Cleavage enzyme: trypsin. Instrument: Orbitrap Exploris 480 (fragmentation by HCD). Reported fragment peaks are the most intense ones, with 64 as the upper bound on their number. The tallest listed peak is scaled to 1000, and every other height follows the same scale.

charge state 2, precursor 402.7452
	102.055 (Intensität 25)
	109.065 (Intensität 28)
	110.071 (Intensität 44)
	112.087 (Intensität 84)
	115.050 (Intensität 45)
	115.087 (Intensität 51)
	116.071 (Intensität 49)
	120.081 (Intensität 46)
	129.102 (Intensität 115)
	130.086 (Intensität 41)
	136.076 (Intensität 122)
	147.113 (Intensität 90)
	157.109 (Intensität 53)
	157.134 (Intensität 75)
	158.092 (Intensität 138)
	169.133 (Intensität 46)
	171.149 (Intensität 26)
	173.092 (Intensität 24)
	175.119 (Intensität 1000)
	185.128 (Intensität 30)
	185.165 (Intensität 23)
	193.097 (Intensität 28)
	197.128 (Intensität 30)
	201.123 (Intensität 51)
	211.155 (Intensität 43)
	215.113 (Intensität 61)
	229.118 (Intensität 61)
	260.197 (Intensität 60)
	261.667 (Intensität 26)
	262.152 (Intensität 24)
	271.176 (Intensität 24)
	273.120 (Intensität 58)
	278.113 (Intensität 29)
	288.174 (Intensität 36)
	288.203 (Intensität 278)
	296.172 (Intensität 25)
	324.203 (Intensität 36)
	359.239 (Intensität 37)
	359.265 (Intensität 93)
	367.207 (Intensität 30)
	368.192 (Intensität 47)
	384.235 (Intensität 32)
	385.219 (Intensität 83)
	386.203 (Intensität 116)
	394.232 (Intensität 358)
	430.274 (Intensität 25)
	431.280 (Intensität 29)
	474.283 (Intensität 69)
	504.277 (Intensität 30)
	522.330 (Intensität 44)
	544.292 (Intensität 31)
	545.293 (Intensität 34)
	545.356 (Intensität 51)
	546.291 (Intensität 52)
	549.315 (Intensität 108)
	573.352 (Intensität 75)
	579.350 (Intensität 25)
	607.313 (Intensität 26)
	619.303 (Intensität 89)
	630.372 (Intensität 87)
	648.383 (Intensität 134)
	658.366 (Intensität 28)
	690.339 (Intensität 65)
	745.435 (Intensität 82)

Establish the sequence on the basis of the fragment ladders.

At charge 2+, a precursor m/z of 402.7452 gives a neutral mass of 803.476 Da.

y ladder, starting at 19.018 for water plus a proton, read from the C-terminus:
y1 175.119: +156.101 = R
y? 549.315: +374.196 = an unassigned stretch
y? 648.383: +99.068 = V
Last y -> MH+ (whole peptide): 156.10 = R

Take a proton (1.007) as the start and read the b series from the N-terminus:
b? 474.283: +473.276 = an unassigned stretch
b? 573.352: +99.069 = V
b? 630.372: +57.020 = G
Subtracting water and the last b ion from MH+: 156.10 = R

Across the two ladders, b 474.283 to the complement of y 549.315: 218.11 = tentatively A + F, order unknown

These steps get as far as RV[218.11 Da]VGR, leaving the gaps open.

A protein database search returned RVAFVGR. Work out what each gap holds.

AF weighs 218.106, for the gap of 218.11.
Whole peptide: calculated 803.477 Da, measured 803.476.

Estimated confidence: fairly confident, 95%
Ions assigned: 112.087 is imm R-NH3, 120.081 is imm F, 157.109 is y1-H2O, 158.092 is y1-NH3, 175.119 is y1, 215.113 is y2-NH3, 394.232 is p-NH3++, 474.283 is b4, 545.356 is a5, 549.315 is y5, 573.352 is b5, 630.372 is b6, 648.383 is y6